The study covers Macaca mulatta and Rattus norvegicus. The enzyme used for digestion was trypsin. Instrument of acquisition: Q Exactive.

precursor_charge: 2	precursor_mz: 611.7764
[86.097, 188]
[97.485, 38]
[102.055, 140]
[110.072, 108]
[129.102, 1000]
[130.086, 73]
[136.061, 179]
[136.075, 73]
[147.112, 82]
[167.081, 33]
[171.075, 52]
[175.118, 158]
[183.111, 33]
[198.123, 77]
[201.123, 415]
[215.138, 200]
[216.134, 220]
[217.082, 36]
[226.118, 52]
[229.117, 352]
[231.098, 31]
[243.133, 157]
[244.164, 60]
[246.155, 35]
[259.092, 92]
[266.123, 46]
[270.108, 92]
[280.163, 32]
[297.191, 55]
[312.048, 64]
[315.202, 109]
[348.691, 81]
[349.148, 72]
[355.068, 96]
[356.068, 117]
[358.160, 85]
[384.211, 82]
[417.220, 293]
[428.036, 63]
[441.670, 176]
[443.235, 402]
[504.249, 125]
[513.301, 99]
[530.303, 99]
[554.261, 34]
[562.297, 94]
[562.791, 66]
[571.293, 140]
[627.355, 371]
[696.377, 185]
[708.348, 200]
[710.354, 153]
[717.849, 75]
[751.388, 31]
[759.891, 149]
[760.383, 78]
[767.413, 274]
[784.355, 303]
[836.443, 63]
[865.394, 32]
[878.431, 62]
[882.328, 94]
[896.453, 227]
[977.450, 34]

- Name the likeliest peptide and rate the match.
    VEEAS[Phospho]PLGNAR (confidence 99%)

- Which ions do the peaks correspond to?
  L/I immonium 86.097; E immonium 102.055; y1 175.118; a2 201.123; b2 229.117; y2 246.155; y7-H3PO4²⁺ 348.691; b3 358.160; y8-H3PO4²⁺ 384.211; y4 417.220; y5 530.303; prec-H3PO4²⁺ 562.791; y6 627.355; y7-H3PO4 696.377; b7-H3PO4 708.348; y8-H3PO4 767.413; y8 865.394; y9-H3PO4 896.453